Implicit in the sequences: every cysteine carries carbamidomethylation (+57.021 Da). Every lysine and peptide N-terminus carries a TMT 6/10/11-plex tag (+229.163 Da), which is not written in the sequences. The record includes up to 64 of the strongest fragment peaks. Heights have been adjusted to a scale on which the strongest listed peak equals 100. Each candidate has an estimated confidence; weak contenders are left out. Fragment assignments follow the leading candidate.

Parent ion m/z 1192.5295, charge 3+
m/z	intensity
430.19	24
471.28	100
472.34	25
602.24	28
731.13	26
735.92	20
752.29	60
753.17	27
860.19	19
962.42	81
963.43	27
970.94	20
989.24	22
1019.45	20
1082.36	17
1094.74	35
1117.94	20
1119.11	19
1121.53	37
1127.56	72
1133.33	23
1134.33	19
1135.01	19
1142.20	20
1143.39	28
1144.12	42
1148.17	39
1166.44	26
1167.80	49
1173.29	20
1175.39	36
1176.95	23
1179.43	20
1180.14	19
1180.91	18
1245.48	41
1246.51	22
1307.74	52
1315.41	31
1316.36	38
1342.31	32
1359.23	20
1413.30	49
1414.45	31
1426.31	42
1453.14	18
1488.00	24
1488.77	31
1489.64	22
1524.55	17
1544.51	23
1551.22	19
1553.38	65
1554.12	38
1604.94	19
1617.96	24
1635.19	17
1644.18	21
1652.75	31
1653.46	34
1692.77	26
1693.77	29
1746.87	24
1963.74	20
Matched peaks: {"y4": 430.19, "b2": 471.28, "b2 iso1": 472.34, "y6": 602.24, "y7": 731.13, "b5": 752.29, "b5 iso1": 753.17, "y8": 860.19, "b7": 962.42, "b7 iso1": 963.43, "y18-H2O++": 970.94, "y9": 989.24, "b8": 1019.45, "b19++": 1082.36, "b20++": 1117.94, "y11": 1175.39, "b10": 1245.48, "b10 iso1": 1246.51, "y25++": 1307.74, "y13-H3PO4": 1315.41, "y12": 1342.31, "y13": 1413.30, "y13 iso1": 1414.45, "b26++": 1488.00, "b13": 1488.77, "b13 iso1": 1489.64, "b28-H3PO4++": 1524.55, "y30++ or b29-H3PO4++": 1553.38, "b14": 1617.96, "b30++": 1652.75, "b15": 1746.87}
Candidate: LQPPSPLGPEGSVEESEAEAS(ph)GEEEEGDGTPR - 75% / LQPPSPLGPEGSVEES(ph)EAEASGEEEEGDGTPR - 20%
Protein's organism: Homo sapiens
Measured neutral mass: 3574.567 Da

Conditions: The origin of the sample is Homo sapiens. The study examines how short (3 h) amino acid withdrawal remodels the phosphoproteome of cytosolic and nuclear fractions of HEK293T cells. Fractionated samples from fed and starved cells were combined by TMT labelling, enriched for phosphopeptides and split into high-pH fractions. Experimental condition: strain: HEK293T; material: cells; extract: phosphopeptide enrichment (Fe-NTA); fraction: 3. Proteolytic enzyme: trypsin. The instrument was Orbitrap Fusion Lumos, and the fragmentation method was CID. Fragment m/z values are accurate only to about 0.5.